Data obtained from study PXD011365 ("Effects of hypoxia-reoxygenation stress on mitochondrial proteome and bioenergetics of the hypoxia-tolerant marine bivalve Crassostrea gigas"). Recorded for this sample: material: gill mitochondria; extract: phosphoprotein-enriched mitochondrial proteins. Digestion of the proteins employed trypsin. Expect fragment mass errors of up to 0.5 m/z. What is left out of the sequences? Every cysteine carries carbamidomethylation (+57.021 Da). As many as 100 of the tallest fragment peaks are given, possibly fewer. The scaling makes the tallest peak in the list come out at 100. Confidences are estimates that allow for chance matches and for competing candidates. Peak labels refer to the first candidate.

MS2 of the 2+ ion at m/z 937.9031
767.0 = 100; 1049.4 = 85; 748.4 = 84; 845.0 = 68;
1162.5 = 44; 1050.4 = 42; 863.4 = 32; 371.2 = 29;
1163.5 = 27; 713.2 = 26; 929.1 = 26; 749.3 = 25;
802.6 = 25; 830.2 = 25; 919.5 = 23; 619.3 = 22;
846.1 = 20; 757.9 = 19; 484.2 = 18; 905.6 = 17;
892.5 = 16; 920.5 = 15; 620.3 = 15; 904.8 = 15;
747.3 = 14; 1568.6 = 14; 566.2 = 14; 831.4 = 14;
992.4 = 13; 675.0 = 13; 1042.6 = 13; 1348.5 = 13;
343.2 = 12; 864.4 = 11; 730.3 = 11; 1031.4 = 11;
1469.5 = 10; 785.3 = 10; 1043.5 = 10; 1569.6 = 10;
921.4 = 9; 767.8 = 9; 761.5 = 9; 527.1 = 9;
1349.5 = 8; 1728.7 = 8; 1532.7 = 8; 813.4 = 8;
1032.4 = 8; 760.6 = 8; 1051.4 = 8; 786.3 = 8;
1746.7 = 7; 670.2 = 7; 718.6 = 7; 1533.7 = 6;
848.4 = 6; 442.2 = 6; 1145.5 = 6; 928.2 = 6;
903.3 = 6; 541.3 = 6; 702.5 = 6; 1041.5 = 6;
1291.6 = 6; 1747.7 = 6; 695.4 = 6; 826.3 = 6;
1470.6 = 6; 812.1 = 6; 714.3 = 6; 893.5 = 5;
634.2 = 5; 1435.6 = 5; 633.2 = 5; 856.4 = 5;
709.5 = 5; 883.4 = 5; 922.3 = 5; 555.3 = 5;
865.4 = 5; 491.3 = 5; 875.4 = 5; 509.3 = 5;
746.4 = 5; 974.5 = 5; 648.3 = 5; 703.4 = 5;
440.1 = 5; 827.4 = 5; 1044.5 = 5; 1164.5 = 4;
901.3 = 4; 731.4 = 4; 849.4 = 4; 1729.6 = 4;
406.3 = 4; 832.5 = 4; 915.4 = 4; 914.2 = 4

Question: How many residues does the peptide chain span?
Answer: The peptide is 17 residues long.

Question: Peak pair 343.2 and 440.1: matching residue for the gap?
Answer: Subtraction gives 96.9, which matches the residue mass of proline (P) (97.1).

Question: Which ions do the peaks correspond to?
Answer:
- y3 +VCK, 406.3
- y5 +GR, 619.3
- y6 +E, 748.4
- y7 +D, 863.4
- y8 +E, 992.4
- y9 +G, 1049.4
- y10 +I, 1162.5
- y11 +E, 1291.6
- y12 +G, 1348.5
- y12²⁺, 675.0
- y13 +S, 1435.6
- y14 +P, 1532.7
- y14²⁺, 767.0
- y15²⁺ +A, 802.6
- b3 +(-17.03)-QCA, 343.2
- b4 +P, 440.1
- b5 +S, 527.1
- b7 +GE, 713.2
- b8 +I, 826.3
- b9 +G, 883.4
- b14, 1469.5
- b15 +V, 1568.6
- b16 +C, 1728.7
- y6-H2O, 730.3
- y9-H2O, 1031.4
- y10-NH3, 1145.5
- y14-H2O²⁺, 757.9
- y16-NH3, 1746.7
- b6-H2O, 566.2
- p-H2O²⁺, 929.1
- b7 iso1, 714.3
- y6 iso1, 749.3
- y7 iso1, 864.4
- y9 iso1, 1050.4
- y10 iso1, 1163.5
- y12 iso1, 1349.5
- b14 iso1, 1470.6
- y14 iso1, 1533.7
- b15 iso1, 1569.6
- b16 iso1, 1729.6
- y16-NH3 iso1, 1747.7

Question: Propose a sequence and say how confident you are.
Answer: (-17.03)-QCAPSGEIGEDEGRVCK
Estimated confidence: high, 99%
Also possible: none found

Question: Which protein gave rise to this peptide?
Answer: Protein sleepless (CGI_10010860, K1PQY0), residues 78 to 94; number of other genes with the same peptide: 1.